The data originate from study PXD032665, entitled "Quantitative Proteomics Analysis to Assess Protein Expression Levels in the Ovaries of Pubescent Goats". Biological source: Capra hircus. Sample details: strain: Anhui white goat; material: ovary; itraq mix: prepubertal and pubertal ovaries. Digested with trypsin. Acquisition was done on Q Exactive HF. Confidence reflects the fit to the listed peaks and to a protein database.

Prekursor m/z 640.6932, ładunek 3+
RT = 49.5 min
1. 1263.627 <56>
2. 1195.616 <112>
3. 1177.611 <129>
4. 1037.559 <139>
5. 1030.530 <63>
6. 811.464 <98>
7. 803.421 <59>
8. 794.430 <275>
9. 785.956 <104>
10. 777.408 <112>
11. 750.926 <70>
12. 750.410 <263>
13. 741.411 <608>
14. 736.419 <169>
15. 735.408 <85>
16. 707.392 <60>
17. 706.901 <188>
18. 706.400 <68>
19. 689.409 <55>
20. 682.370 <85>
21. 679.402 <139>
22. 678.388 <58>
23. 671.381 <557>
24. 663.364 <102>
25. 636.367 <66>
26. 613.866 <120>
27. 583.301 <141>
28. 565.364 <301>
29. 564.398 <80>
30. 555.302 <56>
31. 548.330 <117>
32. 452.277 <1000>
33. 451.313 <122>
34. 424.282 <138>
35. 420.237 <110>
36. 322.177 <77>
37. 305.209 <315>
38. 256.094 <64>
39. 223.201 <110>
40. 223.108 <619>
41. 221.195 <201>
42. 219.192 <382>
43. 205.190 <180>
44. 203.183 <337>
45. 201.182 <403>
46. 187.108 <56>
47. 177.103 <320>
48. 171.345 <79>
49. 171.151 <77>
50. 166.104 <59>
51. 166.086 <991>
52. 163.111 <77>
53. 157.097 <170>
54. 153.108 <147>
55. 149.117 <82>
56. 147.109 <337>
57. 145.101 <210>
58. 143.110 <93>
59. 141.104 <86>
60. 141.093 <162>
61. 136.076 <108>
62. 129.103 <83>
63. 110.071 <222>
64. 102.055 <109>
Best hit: [iTRAQ8plex]-FINDK[iTRAQ8plex]DASVVGF
Est. probability: 99%
Modified residues: an iTRAQ 8-plex tag on the N-terminus and an iTRAQ 8-plex tag on K5
Formula: C74[13C]14H138N20[15N]2O25
Theoretical neutral mass: 1919.0614 Da
Mass error: -1.9 ppm
Matched intensity: 52%
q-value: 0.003
Organism: Capra hircus
Neutral mass: 1919.058 Da
Cleavage: one end was not made by the enzyme
Annotation:
b1+: 452.277
y1+: 166.086
y2+: 223.108
b8-H2O++: 741.411
b6++: 671.381
cleaved tag: 305.209
b2+: 565.364
b4+: 794.430
b8++: 750.410
b7++: 706.901
internal VG: 157.097
b3+: 679.402
a1+: 424.282
b5++: 613.866
internal DK[iTRAQ8plex]: 548.330
b4-NH3+: 777.408
internal VG-CO: 129.103
y3+: 322.177
internal K[iTRAQ8plex]DAS: 706.400
y8-NH3++: 555.302
internal SV: 187.108